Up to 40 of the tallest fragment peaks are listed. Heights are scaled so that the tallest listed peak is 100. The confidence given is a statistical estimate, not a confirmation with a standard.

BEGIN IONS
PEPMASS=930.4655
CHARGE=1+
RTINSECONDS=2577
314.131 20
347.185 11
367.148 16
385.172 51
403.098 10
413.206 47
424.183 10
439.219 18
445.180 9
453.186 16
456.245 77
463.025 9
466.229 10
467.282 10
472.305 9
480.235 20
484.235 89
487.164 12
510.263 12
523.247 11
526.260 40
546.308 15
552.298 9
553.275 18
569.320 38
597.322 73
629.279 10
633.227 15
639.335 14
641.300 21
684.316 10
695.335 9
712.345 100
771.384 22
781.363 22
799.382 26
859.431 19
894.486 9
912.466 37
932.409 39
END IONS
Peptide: APTDVLDSL
Match probability: 0.99
Other candidates: none in contention
PTMs: none
Formula: C40H67N9O16
Calculated mass: 929.4706 Da
Precursor error: -13.3 ppm
Explained intensity: 66%
Cleavages seen: 6 of 8
From protein: Fermitin family homolog 3 (FERMT3, Q86UX7)
Residues: 338-346
Neutral mass: 929.458 Da
Peak identities: 314.131 [int. PTD], 385.172 [b4+], 413.206 [int. PTDV], 456.245 [a5+], 466.229 [b5-H2O+], 484.235 [b5+], 546.308 [y5+], 569.320 [a6+], 597.322 [b6+], 641.300 [int. PTDVLD], 712.345 [b7+], 771.384 [a8+], 781.363 [b8-H2O+], 799.382 [b8+], 859.431 [y8+], 912.466 [prec-H2O+]

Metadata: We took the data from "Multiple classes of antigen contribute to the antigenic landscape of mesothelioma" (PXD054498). Organism(s): Homo sapiens. The sample: material: pleural effusion cells; clinical group: epithelioid malignant pleural mesothelioma; extract: HLA class I peptides (W6/32 immunoprecipitation). Digestion enzyme: none used. Measured on Bruker Daltonics timsTOF series.